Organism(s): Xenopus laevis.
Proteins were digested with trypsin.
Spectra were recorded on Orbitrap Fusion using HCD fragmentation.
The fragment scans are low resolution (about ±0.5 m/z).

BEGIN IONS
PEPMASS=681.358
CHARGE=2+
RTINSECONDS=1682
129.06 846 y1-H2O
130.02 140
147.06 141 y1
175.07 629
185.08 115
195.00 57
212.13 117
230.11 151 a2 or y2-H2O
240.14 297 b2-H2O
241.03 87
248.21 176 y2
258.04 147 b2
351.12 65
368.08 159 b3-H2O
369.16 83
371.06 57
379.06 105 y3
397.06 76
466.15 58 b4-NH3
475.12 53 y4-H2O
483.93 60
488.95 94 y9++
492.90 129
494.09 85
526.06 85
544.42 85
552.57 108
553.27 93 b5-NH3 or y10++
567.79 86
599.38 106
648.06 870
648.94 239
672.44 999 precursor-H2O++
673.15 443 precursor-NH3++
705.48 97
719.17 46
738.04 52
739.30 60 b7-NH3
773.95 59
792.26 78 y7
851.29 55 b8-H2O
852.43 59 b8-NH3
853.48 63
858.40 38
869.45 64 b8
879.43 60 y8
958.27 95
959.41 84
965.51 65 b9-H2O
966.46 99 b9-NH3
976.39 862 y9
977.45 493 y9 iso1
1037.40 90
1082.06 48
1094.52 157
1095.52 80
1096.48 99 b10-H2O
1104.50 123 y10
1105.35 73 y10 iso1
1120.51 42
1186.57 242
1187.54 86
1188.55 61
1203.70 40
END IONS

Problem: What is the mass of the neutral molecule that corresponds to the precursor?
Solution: Multiplying (m/z − 1.00728) by 2 gives a neutral mass of 1360.701 Da.

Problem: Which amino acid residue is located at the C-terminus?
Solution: Lysine (K)

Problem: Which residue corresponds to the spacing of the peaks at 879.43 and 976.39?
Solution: The gap comes to 96.96. The residue that fits is proline (P), residue mass 97.05.

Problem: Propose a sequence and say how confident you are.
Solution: QEKPSSVLNMTK
Est. probability: 0.99

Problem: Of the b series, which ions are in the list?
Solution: b2 and b8.

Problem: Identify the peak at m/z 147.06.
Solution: m/z: 147.06 | Ion: y1 | Description: the last residue (K), charge 1+

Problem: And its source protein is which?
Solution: Death-associated protein-like 1.L (dapl1.L, A3KMT2), residues 50 to 61; the same sequence is also encoded elsewhere (other genes: 1).

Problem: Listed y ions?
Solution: y1, y2, y3, y7, y8, y9 and y10.